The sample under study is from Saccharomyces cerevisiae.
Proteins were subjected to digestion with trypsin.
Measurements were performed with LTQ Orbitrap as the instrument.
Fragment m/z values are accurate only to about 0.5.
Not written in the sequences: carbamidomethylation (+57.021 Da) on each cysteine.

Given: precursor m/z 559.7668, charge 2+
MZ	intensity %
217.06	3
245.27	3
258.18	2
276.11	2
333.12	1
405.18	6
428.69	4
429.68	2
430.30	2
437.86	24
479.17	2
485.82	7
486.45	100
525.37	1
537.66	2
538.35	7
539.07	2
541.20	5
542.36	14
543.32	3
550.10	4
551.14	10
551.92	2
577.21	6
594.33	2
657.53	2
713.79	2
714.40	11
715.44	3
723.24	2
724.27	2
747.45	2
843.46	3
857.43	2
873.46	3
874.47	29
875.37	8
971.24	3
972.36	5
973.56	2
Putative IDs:
- FPCGDFLEK[Label:13C(6)]	99%
Modifications: a heavy SILAC label on K9 | Precursor mass error: -1.7 ppm | Cleavages seen: 4 of 8 | From protein: Arginine--tRNA ligase, cytoplasmic (YDR341C, Q05506) | Residues: 94-102
Fragment annotation: 217.06 is a2 | 245.27 is b2 | 405.18 is b3 | 428.69 is y7-H2O^2 | 437.86 is y7^2 | 486.45 is y8^2 | 542.36 is y4 | 543.32 is y4 iso1 | 577.21 is b5 | 714.40 is y6 | 715.44 is y6 iso1 | 874.47 is y7 | 875.37 is y7 iso1